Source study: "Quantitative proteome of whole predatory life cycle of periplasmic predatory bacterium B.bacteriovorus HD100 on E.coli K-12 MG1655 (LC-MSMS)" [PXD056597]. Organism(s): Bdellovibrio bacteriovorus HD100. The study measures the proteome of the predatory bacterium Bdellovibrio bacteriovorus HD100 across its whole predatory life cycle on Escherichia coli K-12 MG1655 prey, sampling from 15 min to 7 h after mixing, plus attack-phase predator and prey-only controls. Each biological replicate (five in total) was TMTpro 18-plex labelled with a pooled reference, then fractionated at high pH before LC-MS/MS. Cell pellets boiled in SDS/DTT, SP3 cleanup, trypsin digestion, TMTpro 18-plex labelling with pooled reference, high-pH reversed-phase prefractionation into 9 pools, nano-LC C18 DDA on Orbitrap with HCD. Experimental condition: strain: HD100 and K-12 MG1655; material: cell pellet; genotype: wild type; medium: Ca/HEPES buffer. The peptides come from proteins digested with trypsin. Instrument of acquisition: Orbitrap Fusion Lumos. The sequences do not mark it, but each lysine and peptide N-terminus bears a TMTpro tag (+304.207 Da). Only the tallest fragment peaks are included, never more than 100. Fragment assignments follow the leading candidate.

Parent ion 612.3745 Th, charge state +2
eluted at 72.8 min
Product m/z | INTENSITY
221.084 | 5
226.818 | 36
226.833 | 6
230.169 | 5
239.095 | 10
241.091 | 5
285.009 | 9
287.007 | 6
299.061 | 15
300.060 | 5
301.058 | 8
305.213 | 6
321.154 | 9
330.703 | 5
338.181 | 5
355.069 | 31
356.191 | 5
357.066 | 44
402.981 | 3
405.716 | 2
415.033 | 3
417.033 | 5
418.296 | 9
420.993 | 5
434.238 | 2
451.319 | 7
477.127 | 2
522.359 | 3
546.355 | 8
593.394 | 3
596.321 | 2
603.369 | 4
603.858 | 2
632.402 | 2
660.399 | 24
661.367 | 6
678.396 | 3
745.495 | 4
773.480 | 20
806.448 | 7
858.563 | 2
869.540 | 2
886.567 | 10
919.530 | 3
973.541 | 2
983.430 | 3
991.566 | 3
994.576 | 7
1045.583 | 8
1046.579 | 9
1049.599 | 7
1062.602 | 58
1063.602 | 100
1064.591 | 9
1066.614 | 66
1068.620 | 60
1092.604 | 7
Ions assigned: y2 +YR = 338.18; y5 +NLL = 678.40; y6 +Q = 806.45; b1 +L = 418.30; b2 +Q = 546.36; b3 +N = 660.40; b4 +L = 773.48; b5 +L = 886.57; y2-NH3 = 321.15; y3-NH3 = 434.24; y5-NH3 = 661.37; b5-NH3 = 869.54; a3 = 632.40; precursor-H2O++ = 603.37; precursor-NH3++ = 603.86; whole tag = 305.21
Possible sequences:
1. LQNLLYR (prob. 98%)
Modifications: only the fixed ones
Bond coverage: 5 of 6
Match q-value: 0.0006
From protein: Sulfatase N-terminal domain-containing protein (Bd0476, Q6MQJ0)
Residues: 392-398
Observed mass: 1222.734 Da